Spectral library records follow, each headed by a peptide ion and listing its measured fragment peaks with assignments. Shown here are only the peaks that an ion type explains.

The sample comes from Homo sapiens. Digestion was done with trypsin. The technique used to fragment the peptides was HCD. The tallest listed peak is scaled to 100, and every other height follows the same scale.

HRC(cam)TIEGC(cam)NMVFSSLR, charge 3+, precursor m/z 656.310
104.053;4 [immonium M]
110.072;29 [immonium H]
120.081;16 [immonium F]
175.119;14 [y1]
294.168;5 [b2]
334.668;6 [b5++]
375.235;5 [y3]
399.191;23 [b6++]
427.700;16 [b7++]
462.267;24 [y4]
537.234;5 [b4-H2O]
564.738;47 [b9++]
609.336;100 [y5]
621.746;7 [b10-NH3++]
630.258;30 [b10++]
650.635;4 [precursor-NH3+++]
668.331;5 [b5]
671.279;4 [b11-NH3++]
679.791;17 [b11++]
708.404;52 [y6]
839.445;23 [y7]
854.393;13 [b7]
953.488;9 [y8]
1170.539;6 [y10]
1259.502;4 [b10]
Reliability: confident, 99%

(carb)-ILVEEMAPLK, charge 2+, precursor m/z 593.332
84.045;17 [immonium E-H2O]
84.081;10 [immonium K-NH3]
86.097;100 [immonium L/I]
129.102;98 [a1]
130.087;10 [y1-NH3]
147.113;21 [y1]
157.097;97 [b1]
183.150;8 [internal PL-CO]
185.166;10 [internal LV-CO]
201.124;8 [internal VE-CO]
211.144;12 [internal PL]
213.160;9 [internal LV]
229.118;10 [internal VE]
260.198;10 [y2]
270.181;87 [b2]
357.250;90 [y3]
358.159;4 [internal VEE]
369.249;19 [b3]
428.287;24 [y4]
498.290;9 [b4]
559.326;14 [y5]
688.371;27 [y6]
799.404;12 [y7-H2O]
817.413;79 [y7]
916.483;50 [y8]
1029.560;20 [y9]
Reliability: confident, 99%

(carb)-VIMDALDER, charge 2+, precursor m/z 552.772
102.055;41 [immonium E]
104.053;59 [immonium M]
112.087;10 [immonium R-NH3]
115.087;73 [a1]
143.082;66 [b1]
158.092;17 [y1-NH3]
175.119;100 [y1]
256.166;23 [b2]
304.162;87 [y2]
603.310;37 [y5]
718.335;34 [y6]
849.377;37 [y7]
962.459;13 [y8]
Reliability: confident, 99%

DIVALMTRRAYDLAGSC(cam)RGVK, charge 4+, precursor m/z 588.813
201.123;88 [a2]
229.118;22 [b2]
328.186;4 [b3]
382.197;8 [y7++]
417.717;5 [y8++]
474.258;9 [y9++]
531.786;5 [y19++++]
532.034;5 [y19++++ iso1]
560.056;12 [y20++++]
560.309;14 [y20++++ iso1]
584.310;8 [precursor-H2O++++]
584.561;13 [precursor-NH3++++]
584.813;12 [precursor-NH3++++ iso1]
619.336;6 [y5]
645.854;8 [b11++]
652.010;5 [y17+++]
652.344;7 [y17+++ iso1]
675.688;29 [y18+++]
684.019;3 [b18+++]
684.352;6 [b18+++ iso1]
694.369;5 [b12-H2O++]
703.367;100 [b12++]
706.368;10 [y6]
708.711;88 [y19+++]
736.045;33 [b20+++]
745.380;4 [y7-H2O]
746.364;7 [y7-NH3]
759.908;24 [b13++]
763.387;29 [y7]
795.429;8 [b14++]
795.927;9 [b14++ iso1]
823.938;8 [b15++]
834.425;9 [y8]
947.510;13 [y9]
Reliability: confident, 99%

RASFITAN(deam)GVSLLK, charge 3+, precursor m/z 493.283
120.081;31 [immonium F]
129.102;8 [y1-H2O]
130.086;7 [y1-NH3]
145.097;14 [internal TA-CO]
147.113;11 [y1]
173.092;6 [internal TA]
201.123;5 [internal SL]
260.196;11 [y2]
315.179;7 [b3]
329.687;7 [b6-H2O++]
338.692;9 [b6++]
359.156;4 [internal N(deam)GVS]
373.281;7 [y3]
434.250;32 [a4]
460.312;19 [y4]
462.245;100 [b4]
547.334;39 [a5]
559.384;4 [y5]
575.329;49 [b5]
616.402;16 [y6]
648.383;9 [a6]
658.366;34 [b6-H2O]
676.376;17 [b6]
731.429;56 [y7]
802.465;28 [y8]
903.513;11 [y9]
Reliability: confident, 99%